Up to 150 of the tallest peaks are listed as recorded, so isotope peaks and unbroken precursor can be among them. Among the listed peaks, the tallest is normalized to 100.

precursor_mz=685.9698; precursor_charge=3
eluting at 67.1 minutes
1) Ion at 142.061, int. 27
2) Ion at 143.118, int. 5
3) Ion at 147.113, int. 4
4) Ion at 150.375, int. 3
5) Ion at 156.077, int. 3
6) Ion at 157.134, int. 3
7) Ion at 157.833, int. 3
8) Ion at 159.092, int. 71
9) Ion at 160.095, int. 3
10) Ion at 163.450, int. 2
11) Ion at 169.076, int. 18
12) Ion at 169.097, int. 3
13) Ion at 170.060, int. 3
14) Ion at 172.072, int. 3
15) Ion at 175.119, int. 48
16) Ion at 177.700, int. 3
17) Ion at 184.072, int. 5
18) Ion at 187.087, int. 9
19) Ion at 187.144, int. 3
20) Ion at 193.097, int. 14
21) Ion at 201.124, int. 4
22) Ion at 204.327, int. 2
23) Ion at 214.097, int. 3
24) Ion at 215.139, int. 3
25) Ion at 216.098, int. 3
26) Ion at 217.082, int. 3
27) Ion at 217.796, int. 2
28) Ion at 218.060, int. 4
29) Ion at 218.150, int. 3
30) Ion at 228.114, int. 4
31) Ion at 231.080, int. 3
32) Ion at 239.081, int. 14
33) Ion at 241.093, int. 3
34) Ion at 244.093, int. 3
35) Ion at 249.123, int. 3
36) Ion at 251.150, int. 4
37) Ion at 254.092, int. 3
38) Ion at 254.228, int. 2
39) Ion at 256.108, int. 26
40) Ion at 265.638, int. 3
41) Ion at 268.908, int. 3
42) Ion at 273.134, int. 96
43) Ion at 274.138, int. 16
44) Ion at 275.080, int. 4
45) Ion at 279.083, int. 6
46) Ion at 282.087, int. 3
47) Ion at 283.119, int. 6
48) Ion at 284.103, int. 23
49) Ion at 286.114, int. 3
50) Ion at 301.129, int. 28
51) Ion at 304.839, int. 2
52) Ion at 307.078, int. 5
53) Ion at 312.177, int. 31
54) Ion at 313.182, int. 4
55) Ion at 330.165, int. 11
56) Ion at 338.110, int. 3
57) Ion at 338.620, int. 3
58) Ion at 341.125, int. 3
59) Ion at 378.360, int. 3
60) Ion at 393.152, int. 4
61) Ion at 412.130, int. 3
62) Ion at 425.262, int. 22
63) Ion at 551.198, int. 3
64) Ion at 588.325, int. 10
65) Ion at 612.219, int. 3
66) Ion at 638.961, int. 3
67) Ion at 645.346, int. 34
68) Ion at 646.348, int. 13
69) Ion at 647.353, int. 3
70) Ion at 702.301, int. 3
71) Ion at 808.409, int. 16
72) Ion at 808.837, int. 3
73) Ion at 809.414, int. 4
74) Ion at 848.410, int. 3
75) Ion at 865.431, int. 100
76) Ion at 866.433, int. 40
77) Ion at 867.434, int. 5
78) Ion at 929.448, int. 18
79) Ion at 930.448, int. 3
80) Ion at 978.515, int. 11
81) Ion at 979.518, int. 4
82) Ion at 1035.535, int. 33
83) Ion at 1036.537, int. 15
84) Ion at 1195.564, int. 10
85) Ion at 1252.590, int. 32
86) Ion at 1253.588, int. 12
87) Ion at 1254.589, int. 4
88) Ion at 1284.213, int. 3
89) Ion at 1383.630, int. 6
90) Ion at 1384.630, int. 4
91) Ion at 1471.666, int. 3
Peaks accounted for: {"175.119": "y1 +R", "312.177": "y2 +H", "425.262": "y3 +L", "588.325": "y4 +Y", "645.346": "y5 +G", "808.409": "y6 +Y", "865.431": "y7 +G", "978.515": "y8 +I", "1035.535": "y9 +G", "1195.564": "y10 +C[Carbamidomethyl]", "1252.590": "y11 +G", "1383.630": "y12 +M", "301.129": "b2 +NW", "848.410": "y7-NH3", "283.119": "b2-H2O", "284.103": "b2-NH3", "341.125": "b3-NH3", "273.134": "a2", "172.072": "int. GN", "218.060": "int. GC[Carbamidomethyl]", "251.150": "int. LH", "275.080": "int. GC[Carbamidomethyl]G", "286.114": "int. GGNG", "159.092": "immonium W", "160.095": "immonium W iso1", "274.138": "a2 iso1", "313.182": "y2 iso1", "646.348": "y5 iso1", "647.353": "y5 iso2", "809.414": "y6 iso1", "866.433": "y7 iso1", "867.434": "y7 iso2", "979.518": "y8 iso1", "1036.537": "y9 iso1", "1253.588": "y11 iso1", "1254.589": "y11 iso2", "1384.630": "y12 iso1"}
Ranking:
- NWGGNGSMGC[Carbamidomethyl]GIGYGYLHR (high, 95%)
PTMs: carbamidomethylation on C10
Chemical formula: C88H126N28O26S2
Calculated mass: 2054.8839 Da
Explained intensity: 72%
Backbone bonds with an ion: 13 of 18
Neutral mass: 2054.888 Da

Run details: Cleavage enzyme: trypsin. The spectra were recorded on Q Exactive.